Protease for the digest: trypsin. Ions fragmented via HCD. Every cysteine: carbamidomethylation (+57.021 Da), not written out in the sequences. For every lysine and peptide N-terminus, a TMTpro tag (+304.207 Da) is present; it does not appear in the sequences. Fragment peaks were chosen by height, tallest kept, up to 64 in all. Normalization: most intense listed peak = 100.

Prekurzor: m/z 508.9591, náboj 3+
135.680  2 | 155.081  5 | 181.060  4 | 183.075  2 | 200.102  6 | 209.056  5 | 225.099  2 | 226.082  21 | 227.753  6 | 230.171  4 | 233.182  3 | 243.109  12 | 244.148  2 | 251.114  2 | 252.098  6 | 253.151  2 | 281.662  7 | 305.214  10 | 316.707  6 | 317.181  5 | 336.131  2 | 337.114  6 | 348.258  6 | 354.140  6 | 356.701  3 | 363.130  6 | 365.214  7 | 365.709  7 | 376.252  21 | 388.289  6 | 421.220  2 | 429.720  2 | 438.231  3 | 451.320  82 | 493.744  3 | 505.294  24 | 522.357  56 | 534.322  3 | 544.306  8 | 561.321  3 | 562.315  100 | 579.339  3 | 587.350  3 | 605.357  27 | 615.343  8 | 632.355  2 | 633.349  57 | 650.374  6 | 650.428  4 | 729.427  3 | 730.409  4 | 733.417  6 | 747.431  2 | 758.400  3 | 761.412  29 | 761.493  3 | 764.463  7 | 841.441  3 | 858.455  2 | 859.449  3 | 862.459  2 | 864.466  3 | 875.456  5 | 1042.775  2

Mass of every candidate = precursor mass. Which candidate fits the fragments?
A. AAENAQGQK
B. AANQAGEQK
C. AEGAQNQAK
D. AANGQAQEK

C, which is AEGAQNQAK. The b and y ion matches total 4 for A, 3 for B, 9 for C and 3 for D.

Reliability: near certain, 99%
Peak identities:
* 562.32 = b3
* 451.32 = y1
* 633.35 = b4
* 522.36 = y2
* 761.41 = b5
* 605.36 = a4
* 505.29 = b2
* 376.25 = b1
* 243.11 = internal-QN
* 305.21 = cleaved tag
* 615.34 = b4-H2O
* 544.31 = b3-H2O
* 764.46 = y4
* 348.26 = a1
* 733.42 = a5
* 200.10 = internal-AQ
* 875.46 = b6
* 534.32 = a3
* 747.43 = y4-NH3